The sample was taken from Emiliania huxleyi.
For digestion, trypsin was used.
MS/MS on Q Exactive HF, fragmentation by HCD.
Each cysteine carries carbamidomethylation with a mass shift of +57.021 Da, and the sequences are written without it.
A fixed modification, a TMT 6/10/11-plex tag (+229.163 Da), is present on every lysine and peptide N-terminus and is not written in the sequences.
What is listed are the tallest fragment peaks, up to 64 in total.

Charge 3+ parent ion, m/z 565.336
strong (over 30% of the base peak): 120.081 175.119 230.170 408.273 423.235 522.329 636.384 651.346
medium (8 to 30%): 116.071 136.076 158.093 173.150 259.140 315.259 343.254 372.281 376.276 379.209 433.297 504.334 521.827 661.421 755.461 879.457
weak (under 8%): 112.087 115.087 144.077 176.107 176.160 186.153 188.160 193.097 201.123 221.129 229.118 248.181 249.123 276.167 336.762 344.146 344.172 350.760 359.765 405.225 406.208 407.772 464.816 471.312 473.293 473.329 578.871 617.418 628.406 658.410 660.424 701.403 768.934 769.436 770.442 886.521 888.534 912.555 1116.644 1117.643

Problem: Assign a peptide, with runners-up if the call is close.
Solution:
1. LKDLDLDFTR (confident)

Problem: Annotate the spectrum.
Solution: y1 (175.119) | y2 (276.167) | y3 (423.235) | y5 (651.346) | y7 (879.457) | b1 (343.254) | b2(2+) (350.760) | b3(2+) (408.273) | b4(2+) (464.816) | b5(2+) (522.329) | b6(2+) (578.871) | b7(2+) (636.384) | y1-NH3 (158.093) | y2-NH3 (259.140) | y3-H2O (405.225) | y3-NH3 (406.208) | b8-NH3(2+) (701.403) | a1 (315.259) | internal-DL-CO (201.123) | internal-FT-CO (221.129) | internal-DL (229.118) | internal-FT (249.123) | internal-DLD (344.146) | internal-KD (473.293) | R-NH3 immonium (112.087) | F immonium (120.081) | whole tag (230.170)